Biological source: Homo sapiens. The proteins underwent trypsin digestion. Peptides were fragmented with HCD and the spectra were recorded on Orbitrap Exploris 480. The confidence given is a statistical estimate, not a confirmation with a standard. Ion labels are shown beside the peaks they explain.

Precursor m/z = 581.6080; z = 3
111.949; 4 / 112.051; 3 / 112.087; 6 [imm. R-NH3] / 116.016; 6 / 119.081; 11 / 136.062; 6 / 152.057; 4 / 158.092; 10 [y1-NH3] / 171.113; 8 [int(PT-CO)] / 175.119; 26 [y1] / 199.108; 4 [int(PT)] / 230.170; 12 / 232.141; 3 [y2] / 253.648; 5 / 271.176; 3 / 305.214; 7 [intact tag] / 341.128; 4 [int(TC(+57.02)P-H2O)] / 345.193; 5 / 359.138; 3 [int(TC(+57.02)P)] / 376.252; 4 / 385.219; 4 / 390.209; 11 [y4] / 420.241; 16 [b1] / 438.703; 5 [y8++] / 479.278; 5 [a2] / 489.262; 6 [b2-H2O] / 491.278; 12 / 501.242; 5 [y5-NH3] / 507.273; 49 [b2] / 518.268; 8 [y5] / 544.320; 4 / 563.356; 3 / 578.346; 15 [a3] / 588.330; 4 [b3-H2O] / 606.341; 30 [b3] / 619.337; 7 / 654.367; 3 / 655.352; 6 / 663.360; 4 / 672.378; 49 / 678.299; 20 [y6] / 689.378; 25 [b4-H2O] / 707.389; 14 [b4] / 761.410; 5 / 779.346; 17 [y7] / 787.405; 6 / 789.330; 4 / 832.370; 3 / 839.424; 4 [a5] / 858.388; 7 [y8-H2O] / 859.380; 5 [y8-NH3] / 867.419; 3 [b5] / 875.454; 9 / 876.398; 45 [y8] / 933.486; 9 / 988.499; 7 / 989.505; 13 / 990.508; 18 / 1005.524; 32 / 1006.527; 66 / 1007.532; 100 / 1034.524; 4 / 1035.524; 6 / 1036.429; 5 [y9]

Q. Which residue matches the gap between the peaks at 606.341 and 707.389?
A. Taking the difference yields 101.048, in agreement with threonine (T), residue mass 101.048.

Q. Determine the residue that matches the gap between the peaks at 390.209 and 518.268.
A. A residue mass of 128.059, that of glutamine (Q), matches the observed gap of 128.059.

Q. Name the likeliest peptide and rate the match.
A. (+304.21)-DSVTC(+57.02)PTC(+57.02)QGTGR
Estimated confidence: 99%

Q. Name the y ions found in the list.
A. y1, y2, y4, y5, y6, y7, y8 and y9.

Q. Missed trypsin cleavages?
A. Missed cleavages: none.

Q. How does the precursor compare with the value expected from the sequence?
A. Theoretical m/z 581.6089; mass error -1.5 ppm.

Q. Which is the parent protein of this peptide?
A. Transmembrane protein 106B (TMEM106B, Q9NUM4), residues 57 to 69.